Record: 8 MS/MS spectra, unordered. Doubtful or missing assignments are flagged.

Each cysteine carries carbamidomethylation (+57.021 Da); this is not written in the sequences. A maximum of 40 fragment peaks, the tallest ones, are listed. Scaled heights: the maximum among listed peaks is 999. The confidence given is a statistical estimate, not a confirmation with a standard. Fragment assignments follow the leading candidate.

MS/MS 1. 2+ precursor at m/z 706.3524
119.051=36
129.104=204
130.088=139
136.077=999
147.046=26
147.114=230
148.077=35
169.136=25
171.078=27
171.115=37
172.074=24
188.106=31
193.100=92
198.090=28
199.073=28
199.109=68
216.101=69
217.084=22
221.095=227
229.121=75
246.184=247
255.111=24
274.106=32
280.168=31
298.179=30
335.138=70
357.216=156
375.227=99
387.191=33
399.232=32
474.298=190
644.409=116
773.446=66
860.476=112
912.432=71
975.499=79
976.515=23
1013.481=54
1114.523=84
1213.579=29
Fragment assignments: [(129.104, "y1-H2O"), (130.088, "y1-NH3"), (147.114, "y1"), (171.115, "b1"), (246.184, "y2"), (357.216, "y3-H2O"), (375.227, "y3"), (474.298, "y4")]
Shortlist: {"[Acetyl]-KRTDLS[Phospho]N[Deamidated]VEVK": "tentative, 50%", "[Acetyl]-KRT[Phospho]DLSN[Deamidated]VEVK": "doubtful, 35%", "[Acetyl]-KRT[Phospho]DLSNVEVK via the M+1 peak": "doubtful, 15%"}

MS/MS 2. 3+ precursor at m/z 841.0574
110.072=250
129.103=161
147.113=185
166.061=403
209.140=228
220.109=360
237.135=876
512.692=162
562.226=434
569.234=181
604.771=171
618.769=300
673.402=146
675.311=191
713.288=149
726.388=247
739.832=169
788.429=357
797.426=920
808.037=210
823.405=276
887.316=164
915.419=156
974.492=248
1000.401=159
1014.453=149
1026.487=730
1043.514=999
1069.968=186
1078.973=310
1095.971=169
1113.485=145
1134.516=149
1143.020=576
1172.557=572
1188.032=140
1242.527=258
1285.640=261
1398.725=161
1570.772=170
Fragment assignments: no assignments
Shortlist: no confident match

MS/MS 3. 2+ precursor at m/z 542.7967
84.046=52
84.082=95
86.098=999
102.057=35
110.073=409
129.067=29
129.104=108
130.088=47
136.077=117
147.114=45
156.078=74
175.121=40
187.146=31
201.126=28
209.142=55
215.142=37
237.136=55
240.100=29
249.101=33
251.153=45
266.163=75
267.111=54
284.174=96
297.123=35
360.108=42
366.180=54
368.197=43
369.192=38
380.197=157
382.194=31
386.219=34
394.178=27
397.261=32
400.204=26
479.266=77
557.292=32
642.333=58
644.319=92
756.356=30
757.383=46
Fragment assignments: [(84.082, "K-NH3 immonium"), (86.098, "L/I immonium"), (110.073, "H immonium"), (129.104, "y1-H2O"), (130.088, "y1-NH3"), (147.114, "y1"), (187.146, "a2"), (215.142, "b2"), (266.163, "y2-H2O"), (284.174, "y2"), (382.194, "int FPH"), (557.292, "b5"), (642.333, "y5")]
Shortlist: {"TIN[Deamidated]LNFPHK": "leaning, 80%", "TINLNFPHK via the M+1 peak": "doubtful, 10%", "TINLN[Deamidated]FPHK": "doubtful, 5%"}

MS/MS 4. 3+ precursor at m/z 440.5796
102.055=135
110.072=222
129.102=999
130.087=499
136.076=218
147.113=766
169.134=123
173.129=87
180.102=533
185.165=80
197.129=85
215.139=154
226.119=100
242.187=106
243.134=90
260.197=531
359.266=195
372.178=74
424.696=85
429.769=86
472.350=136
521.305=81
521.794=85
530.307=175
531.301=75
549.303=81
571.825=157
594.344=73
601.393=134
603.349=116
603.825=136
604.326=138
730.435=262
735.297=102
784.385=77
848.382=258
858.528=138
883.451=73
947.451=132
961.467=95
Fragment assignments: [(102.055, "E immonium"), (129.102, "y1-H2O"), (130.087, "y1-NH3"), (147.113, "y1"), (197.129, "b2-CH4SO"), (215.139, "int EI-CO"), (242.187, "y2-H2O"), (243.134, "int EI"), (260.197, "y2"), (359.266, "y3"), (372.178, "int EEI"), (424.696, "b7 2+"), (429.769, "y7 2+"), (472.350, "y4"), (521.305, "y9-H2O 2+"), (521.794, "y9-NH3 2+"), (530.307, "y9 2+"), (571.825, "y10-CH4SO 2+"), (601.393, "y5"), (603.825, "y10 2+"), (604.326, "y10 2+ iso1"), (730.435, "y6"), (784.385, "b7-CH4SO"), (848.382, "b7"), (858.528, "y7"), (961.467, "b8")]
Shortlist: {"LM[Oxidation]SNKEEIVLK": "confident, 99%"}
Mods: oxidation on M2
Matched intensity: 74%

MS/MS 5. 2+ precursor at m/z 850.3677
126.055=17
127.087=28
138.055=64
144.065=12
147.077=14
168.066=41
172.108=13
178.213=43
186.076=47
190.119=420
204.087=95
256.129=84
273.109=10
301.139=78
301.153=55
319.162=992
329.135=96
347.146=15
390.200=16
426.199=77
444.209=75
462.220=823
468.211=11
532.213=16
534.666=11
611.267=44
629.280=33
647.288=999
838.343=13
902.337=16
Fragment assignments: no assignments
Shortlist: unassigned

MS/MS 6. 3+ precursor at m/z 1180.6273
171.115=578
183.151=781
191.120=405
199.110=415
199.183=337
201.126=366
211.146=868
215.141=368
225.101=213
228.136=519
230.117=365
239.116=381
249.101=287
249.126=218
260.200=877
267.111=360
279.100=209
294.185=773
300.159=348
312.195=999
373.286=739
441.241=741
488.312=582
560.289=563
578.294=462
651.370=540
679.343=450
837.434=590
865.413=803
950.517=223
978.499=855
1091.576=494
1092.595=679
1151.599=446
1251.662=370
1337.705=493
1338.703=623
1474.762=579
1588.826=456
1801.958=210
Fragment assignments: no assignments
Shortlist: no peptide assigned

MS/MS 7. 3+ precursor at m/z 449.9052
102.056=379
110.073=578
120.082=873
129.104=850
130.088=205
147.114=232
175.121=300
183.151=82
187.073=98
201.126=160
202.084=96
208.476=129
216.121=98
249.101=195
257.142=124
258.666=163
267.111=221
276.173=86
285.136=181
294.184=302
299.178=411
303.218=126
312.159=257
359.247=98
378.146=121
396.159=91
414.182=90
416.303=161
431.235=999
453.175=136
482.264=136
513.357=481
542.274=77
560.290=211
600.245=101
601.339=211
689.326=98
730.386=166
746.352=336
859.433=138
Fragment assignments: no assignments
Shortlist: no confident match

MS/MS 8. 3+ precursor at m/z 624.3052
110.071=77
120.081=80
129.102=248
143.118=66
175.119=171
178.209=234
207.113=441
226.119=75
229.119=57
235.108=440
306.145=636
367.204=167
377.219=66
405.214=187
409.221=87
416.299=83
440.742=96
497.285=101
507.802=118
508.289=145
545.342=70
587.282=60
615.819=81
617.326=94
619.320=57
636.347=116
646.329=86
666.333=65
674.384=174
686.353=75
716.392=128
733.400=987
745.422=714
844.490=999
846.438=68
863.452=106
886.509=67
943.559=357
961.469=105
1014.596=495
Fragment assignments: [(120.081, "F immonium"), (129.102, "y1-H2O"), (306.145, "b7-H3PO4 2+"), (416.299, "y3"), (507.802, "y9 2+"), (545.342, "y4"), (674.384, "y5"), (745.422, "y6"), (844.490, "y7"), (943.559, "y8"), (1014.596, "y9")]
Shortlist: {"[Acetyl]-AGDAGKS[Phospho]FAVVAEEIRK via the M+1 peak": "fairly confident, 90%"}
Mods: acetylation on the N-terminus and phosphorylation on S7
Matched intensity: 47%

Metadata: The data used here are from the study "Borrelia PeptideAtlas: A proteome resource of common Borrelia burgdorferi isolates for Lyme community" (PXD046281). The sample material stems from Borreliella burgdorferi. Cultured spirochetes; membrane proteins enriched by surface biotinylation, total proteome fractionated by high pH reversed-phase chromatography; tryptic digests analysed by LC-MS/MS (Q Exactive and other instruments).